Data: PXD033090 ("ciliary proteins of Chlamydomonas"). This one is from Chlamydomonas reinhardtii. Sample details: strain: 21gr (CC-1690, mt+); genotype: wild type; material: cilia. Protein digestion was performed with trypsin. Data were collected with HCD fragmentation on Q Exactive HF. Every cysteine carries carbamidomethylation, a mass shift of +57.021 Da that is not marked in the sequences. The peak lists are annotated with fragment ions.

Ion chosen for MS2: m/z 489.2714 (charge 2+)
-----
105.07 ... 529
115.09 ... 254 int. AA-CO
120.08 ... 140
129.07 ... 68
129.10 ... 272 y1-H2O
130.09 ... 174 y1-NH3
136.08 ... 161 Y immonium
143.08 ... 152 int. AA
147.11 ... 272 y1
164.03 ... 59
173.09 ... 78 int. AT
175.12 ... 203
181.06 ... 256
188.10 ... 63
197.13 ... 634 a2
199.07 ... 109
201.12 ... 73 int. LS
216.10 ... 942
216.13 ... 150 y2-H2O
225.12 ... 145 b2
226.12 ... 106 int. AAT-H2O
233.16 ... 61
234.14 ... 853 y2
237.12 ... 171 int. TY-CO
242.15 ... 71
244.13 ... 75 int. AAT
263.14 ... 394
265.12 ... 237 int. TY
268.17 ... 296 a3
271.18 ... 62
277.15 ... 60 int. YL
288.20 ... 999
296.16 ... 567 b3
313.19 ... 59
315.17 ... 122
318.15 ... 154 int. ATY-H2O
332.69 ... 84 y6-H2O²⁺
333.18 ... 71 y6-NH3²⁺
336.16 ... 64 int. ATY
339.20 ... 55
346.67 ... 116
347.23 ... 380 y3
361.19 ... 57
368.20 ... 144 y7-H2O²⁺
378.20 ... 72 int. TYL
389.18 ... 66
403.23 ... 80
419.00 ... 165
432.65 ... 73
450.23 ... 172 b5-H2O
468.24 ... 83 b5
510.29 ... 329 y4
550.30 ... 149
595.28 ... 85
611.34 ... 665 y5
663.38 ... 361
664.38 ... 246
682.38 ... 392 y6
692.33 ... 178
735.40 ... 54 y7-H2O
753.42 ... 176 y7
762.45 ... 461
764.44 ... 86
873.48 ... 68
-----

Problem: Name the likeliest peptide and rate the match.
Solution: (pyro)-QLAATYLSK (firm, 99%)
Probable second peptide in the scan: SQVLFDLR, 2+, precursor 489.27. Ions: y1 175.12, b2 216.10, y2 288.20, b3 315.17, y3 403.23, y4 550.30, y5 663.38, y6 762.45